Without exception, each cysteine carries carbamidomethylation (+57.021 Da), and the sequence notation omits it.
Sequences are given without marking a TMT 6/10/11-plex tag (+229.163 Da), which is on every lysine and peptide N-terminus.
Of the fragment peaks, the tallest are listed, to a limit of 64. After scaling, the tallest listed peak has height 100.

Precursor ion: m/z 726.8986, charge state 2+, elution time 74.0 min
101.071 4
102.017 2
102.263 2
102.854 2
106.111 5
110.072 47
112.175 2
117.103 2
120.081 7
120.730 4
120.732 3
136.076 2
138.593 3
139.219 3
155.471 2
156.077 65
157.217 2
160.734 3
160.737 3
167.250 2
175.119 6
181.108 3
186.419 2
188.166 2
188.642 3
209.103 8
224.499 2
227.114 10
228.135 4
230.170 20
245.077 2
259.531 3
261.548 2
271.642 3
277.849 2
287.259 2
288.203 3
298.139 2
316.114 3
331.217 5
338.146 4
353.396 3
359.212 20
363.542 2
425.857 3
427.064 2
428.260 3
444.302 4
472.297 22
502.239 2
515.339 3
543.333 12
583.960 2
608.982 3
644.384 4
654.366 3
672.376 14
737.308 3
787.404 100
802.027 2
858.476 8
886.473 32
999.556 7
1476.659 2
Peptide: ELAEDVIVQAH
Confidence: confident
Other candidates: n/a
Modified residues: only the fixed ones
Elemental formula: C61[13C]4H106N15[15N]O21
Calculated mass: 1451.7823 Da
Bonds covered: 9 of 10
From protein: 26S proteasome non-ATPase regulatory subunit 11 (Rpn6, Q7KLV9)
Protein positions: 312-322
Cleavage: one end was not made by the enzyme
Peaks accounted for:
mz,ion
156.077,y1 +H
227.114,y2 +A
359.212,b1 +E
472.297,b2 +L
543.333,b3 +A
672.376,b4 +E
787.404,b5 +D
886.473,b6 +V
999.556,b7 +I
209.103,y2-H2O
338.146,y3-NH3
654.366,b4-H2O
331.217,a1
444.302,a2
515.339,a3
644.384,a4
858.476,a6
228.135,internal VQ
245.077,internal ED
316.114,internal AED
101.071,imm. Q
110.072,imm. H
230.170,tag ion

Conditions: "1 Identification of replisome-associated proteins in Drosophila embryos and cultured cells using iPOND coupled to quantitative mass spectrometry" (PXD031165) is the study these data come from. The biological source of the sample is Drosophila melanogaster. The digestion used trypsin. MS/MS fragmentation: HCD.